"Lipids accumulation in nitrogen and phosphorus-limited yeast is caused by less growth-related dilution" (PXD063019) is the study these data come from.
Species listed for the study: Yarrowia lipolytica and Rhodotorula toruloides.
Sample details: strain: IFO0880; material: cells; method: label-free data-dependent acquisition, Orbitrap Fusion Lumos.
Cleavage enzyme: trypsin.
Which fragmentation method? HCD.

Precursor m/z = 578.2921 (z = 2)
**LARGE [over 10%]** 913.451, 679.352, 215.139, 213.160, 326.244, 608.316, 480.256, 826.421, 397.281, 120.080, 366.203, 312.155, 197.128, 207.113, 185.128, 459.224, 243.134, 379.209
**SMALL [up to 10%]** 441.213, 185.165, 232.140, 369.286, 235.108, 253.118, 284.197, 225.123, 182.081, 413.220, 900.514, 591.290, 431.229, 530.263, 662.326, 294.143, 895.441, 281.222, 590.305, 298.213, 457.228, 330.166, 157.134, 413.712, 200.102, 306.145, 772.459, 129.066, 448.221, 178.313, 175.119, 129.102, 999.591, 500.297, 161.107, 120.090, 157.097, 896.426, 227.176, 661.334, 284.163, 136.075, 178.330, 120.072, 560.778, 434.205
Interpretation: EISFAQTFGR
Probability: 0.99
Mods: none
Error: -2.1 ppm
Matched intensity: 65%
Cleavages seen: 8 of 9
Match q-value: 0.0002
Stretches of unproven order: E1-I2
Peak annotations: 175.119 y1; 232.140 y2; 379.209 y3; 480.256 y4; 608.316 y5; 679.352 y6; 826.421 y7; 413.712 y7++; 913.451 y8; 457.228 y8++; 243.134 b2; 330.166 b3; 590.305 y5-H2O; 591.290 y5-NH3; 662.326 y6-NH3; 895.441 y8-H2O; 896.426 y8-NH3; 448.221 y8-H2O++; 225.123 b2-H2O; 312.155 b3-H2O; 459.224 b4-H2O; 530.263 b5-H2O; 215.139 a2; 200.102 internal AQ; 207.113 internal SF-CO; 235.108 internal SF; 306.145 internal SFA; 434.205 internal SFAQ; 120.080 immonium F